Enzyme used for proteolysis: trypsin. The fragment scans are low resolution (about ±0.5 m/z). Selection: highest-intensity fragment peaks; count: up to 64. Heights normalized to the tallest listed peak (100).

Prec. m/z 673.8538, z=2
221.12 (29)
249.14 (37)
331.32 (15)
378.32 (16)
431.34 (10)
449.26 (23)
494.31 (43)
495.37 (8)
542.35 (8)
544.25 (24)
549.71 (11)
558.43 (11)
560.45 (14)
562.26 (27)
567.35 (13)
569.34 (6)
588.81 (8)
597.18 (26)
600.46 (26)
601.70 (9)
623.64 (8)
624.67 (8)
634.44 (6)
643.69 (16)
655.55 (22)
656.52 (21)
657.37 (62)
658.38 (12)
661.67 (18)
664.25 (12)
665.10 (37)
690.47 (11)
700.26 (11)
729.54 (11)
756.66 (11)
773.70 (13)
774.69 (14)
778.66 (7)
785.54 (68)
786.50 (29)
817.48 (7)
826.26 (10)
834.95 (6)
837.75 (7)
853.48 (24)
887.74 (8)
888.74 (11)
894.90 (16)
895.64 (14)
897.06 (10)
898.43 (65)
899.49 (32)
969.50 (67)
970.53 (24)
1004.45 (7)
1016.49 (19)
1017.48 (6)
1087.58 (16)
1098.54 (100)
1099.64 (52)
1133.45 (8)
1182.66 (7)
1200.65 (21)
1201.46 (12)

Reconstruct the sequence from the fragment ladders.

Precursor neutral mass is 1345.693 Da (m/z 673.8538, charge state 2+).

The y-ion series, read from the C-terminus, with a start of 19.018 (water plus a proton):
y? 331.32: +312.30 = a mass that would fit R + R
y? 494.31: +162.99 = Y
y? 657.37: +163.06 = Y
y? 785.54: +128.17 = K/Q
y? 898.43: +112.89 = L/I
y? 969.50: +71.07 = A
y? 1098.54: +129.04 = E
Between the last y ion and the whole peptide (MH+): 248.16 = possibly F + T, or M(+15.99) + T

The b-ion series, read from the N-terminus, with a start of 1.007 (one proton):
b2 249.14: +248.13 = possibly F + T, or M(+15.99) + T
b3 378.32: +129.18 = E
b4 449.26: +70.94 = A
b5 562.26: +113.00 = L/I
b6 690.47: +128.21 = K/Q
b7 853.48: +163.01 = Y
b8 1016.49: +163.01 = Y
b9 1087.58: +71.09 = A
b10 1200.65: +113.07 = L/I
Difference between MH+ less water and the last b ion: 128.04 = K/Q

Result: <gap 248.13>EAL(K/Q)YYAL(K/Q), incomplete where a mass is shown. Read L as L or I.

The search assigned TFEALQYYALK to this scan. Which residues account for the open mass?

248.13 Da is TF, whose residues add up to 248.116.
Whole peptide: calculated 1345.692 Da, measured 1345.693.

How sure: almost certain, 99%
Explained peaks:
a2	221.12
b2	249.14
y3	331.32
b3	378.32
b4	449.26
y4	494.31
y4 isotope	495.37
b5-H2O	544.25
y9^2	549.71
b5	562.26
y10^2	623.64
y5	657.37
y5 isotope	658.38
parent-H2O^2	665.10
b6	690.47
y6	785.54
y6 isotope	786.50
b7	853.48
y7	898.43
y7 isotope	899.49
y8	969.50
y8 isotope	970.53
b8	1016.49
b8 isotope	1017.48
b9	1087.58
y9	1098.54
y9 isotope	1099.64
b10-H2O	1182.66
b10	1200.65
b10 isotope	1201.46